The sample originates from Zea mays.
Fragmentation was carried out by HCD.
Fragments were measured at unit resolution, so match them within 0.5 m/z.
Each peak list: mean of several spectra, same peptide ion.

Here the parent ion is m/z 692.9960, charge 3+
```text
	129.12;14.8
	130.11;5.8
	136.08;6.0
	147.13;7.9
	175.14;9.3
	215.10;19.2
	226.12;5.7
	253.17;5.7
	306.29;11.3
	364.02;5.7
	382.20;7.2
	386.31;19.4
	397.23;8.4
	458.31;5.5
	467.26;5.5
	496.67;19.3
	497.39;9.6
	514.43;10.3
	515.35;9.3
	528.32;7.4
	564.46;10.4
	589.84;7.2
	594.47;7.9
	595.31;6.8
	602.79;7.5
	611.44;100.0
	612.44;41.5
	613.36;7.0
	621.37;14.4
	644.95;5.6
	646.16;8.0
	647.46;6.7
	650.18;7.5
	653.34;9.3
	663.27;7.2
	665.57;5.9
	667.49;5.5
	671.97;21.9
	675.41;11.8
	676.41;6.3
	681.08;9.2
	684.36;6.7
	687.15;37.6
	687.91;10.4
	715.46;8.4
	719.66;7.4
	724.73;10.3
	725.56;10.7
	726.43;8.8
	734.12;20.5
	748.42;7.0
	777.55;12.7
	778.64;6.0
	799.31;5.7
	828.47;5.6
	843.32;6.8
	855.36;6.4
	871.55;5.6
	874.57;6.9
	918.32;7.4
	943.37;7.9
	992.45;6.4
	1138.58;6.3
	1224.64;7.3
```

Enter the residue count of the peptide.
18 residues.

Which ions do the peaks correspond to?
175.14,y1
386.31,y3
514.43,y4
611.44,y5
306.29,y5^2
726.43,y6
855.36,y7
992.45,y8
589.84,y10^2
777.55,y13^2
564.46,y14^3
874.57,y15^2
734.12,b13^2
497.39,y4-NH3
594.47,y5-NH3
621.37,b6-H2O
667.49,b12-H2O^2
687.15,prec-H2O^3
612.44,y5 13C

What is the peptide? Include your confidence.
ELSGHDIFADHEDPKPNR
Reliability: confident, 99%
Alternative assignments: none

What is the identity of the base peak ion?
At m/z 611.44: y5, corresponding to the last 5 residues (PKPNR), charge 1+.